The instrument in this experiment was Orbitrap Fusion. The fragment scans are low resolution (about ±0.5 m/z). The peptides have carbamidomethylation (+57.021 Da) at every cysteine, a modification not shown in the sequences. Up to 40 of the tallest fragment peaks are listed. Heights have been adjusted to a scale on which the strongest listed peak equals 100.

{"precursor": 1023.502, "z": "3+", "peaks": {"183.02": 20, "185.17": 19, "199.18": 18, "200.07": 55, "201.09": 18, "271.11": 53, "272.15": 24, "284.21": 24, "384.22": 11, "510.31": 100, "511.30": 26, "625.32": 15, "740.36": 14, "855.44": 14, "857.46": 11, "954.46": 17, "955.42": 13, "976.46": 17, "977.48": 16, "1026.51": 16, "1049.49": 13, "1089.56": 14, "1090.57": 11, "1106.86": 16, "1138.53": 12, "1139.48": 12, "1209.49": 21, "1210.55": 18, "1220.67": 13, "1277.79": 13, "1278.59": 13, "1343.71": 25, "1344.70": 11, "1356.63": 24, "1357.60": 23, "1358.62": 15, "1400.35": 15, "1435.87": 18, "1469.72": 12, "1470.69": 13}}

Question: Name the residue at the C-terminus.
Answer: Arginine, R.

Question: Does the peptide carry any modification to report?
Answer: Yes. To be listed: a heavy SILAC label on R27.

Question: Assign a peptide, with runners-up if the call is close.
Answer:
1. AQALMDNIDTFIEHLFALAVDDDPEVR(+10) (0.99)

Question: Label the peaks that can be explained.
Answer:
mz,ion
510.31,y4
200.07,b2
271.11,b3
511.30,y4 isotope
284.21,y2
1356.63,y12
1357.60,y12 isotope
1209.49,y11
183.02,b2-NH3
185.17,y1
1210.55,y11 isotope
954.46,y8
1106.86,y19²⁺
625.32,y5
855.44,y7
740.36,y6
1470.69,y13 isotope
1277.79,y22²⁺
1138.53,y10
1469.72,y13
857.46,b8
384.22,b4

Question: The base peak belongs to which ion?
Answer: m/z 510.31 corresponds to y4, i.e. the last 4 residues (PEVR), charge 1+.

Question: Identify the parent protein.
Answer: Transportin-2 (TNPO2, O14787), residues 204 to 230.

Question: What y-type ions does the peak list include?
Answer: y1, y2, y4, y5, y6, y7, y8, y10, y11, y12, y13, y19 and y22.